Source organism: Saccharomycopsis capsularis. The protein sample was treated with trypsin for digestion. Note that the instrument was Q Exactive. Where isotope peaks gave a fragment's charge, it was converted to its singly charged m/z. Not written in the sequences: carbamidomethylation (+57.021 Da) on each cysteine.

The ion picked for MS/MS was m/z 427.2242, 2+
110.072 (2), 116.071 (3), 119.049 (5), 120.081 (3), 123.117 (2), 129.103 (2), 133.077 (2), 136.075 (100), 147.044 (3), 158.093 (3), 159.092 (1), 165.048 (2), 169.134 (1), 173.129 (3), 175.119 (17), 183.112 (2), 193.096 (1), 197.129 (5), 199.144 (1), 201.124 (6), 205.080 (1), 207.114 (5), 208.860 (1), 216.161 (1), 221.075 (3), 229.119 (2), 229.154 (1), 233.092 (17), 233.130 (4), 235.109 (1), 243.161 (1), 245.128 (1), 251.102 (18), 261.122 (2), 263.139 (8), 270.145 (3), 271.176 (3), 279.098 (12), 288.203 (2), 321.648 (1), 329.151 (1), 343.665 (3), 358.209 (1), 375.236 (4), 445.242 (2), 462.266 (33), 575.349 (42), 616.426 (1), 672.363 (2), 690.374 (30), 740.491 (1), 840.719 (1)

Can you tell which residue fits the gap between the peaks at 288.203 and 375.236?
For a gap of 87.033, the match is serine (S), with residue mass 87.032.

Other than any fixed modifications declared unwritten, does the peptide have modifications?
Modifications to report: none.

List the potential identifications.
YDISSLR, probability 0.99

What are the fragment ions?
175.12 = y1+ +R; 288.20 = y2+ +L; 375.24 = y3+ +S; 462.27 = y4+ +S; 575.35 = y5+ +I; 690.37 = y6+ +D; 279.10 = b2+ +YD; 158.09 = y1-NH3+; 271.18 = y2-NH3+; 358.21 = y3-NH3+; 445.24 = y4-NH3+; 672.36 = y6-H2O+; 251.10 = a2+; 173.13 = int IS-CO; 183.11 = int IS-H2O; 201.12 = int IS; 229.12 = int DI; 136.08 = immonium Y

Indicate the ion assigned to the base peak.
You are looking at immonium Y at m/z 136.075, which corresponds to the immonium ion of tyrosine.

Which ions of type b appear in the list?
b2.

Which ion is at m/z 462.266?
m/z 462.266 is due to y4+, that is, the last 4 residues (SSLR), charge 1+.

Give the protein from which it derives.
Acetyl-coenzyme A synthetase (DASC09_024030, A0AAV5QJX0, Saccharomycopsis crataegensis), residues 389 to 395.